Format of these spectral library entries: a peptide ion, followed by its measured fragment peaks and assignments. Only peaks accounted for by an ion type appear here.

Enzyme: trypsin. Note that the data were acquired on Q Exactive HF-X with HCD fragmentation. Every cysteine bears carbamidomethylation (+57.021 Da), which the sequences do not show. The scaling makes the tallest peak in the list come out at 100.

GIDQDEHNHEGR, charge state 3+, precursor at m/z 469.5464
110.07/12[Imm-H] 143.12/100[a2] 171.12/15[b2]
175.12/8[y1] 232.14/12[y2] 361.19/5[y3]
375.18/5[y6^2+] 430.70/5[y7-H2O^2+] 439.70/8[y7^2+]
497.22/13[y8^2+] 498.25/8[y4] 552.24/7[y9-H2O^2+]
552.73/12[y9-NH3^2+] 561.25/4[y9^2+] 579.24/5[b10-H2O^2+]
609.75/5[y10-H2O^2+] 610.25/9[y10-NH3^2+] 612.29/10[y5]
618.76/56[y10^2+] 749.35/4[y6]
Posterior probability: 99%